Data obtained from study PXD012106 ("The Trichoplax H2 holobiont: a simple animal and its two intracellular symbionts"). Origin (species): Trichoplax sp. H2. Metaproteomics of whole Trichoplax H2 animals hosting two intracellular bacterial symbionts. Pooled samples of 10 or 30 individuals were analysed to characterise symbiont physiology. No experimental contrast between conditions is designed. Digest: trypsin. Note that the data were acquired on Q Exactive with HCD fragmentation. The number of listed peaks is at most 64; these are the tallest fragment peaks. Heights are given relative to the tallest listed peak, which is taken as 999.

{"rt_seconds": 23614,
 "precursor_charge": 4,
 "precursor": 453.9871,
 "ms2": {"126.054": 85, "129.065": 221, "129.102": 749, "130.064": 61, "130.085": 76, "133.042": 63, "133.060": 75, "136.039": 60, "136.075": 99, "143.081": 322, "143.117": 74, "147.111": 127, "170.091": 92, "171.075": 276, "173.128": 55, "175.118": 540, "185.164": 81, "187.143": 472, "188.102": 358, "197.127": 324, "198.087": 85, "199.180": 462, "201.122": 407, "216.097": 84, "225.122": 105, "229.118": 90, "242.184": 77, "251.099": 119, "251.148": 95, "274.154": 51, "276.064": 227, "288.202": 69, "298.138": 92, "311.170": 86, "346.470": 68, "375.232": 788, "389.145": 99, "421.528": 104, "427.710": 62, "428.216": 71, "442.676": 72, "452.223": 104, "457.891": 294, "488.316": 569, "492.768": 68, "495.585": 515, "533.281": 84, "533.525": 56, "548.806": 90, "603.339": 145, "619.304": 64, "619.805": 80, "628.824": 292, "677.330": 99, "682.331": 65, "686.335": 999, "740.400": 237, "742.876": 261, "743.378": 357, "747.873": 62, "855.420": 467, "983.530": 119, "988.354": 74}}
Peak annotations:
* 133.042 = imm C(cam)
* 173.128 = internal-IS-28
* 175.118 = y1
* 188.102 = a2
* 198.087 = b2-18
* 201.122 = internal-IS
* 216.097 = b2
* 229.118 = internal-ID
* 242.184 = internal-LK
* 276.064 = internal-DC(+57.02)
* 288.202 = y2
* 311.170 = b3-18
* 375.232 = y3
* 389.145 = internal-IDC(+57.02)
* 428.216 = y7^2
* 457.891 = y11^3
* 488.316 = y4
* 495.585 = y12^3
* 533.281 = y13^3
* 548.806 = y9^2
* 603.339 = y5
* 628.824 = y10^2
* 677.330 = y11-18^2
* 686.335 = y11^2
* 740.400 = y6
* 742.876 = y12^2
* 743.378 = y12^2 iso1
* 855.420 = y7
* 983.530 = y8
Call: NTIIDC(+57.02)LKDHDISIR - 0.99
Modifications: carbamidomethylation on C6; Formula: C76H129N23O26S; Calculated mass: 1811.9200 Da; Mass error: -0.4 ppm; Protein: AP-1 complex subunit gamma (TRIADDRAFT_50819, B3S7H4); Residues: 348-362; Residues whose order the peaks leave open: N1-T2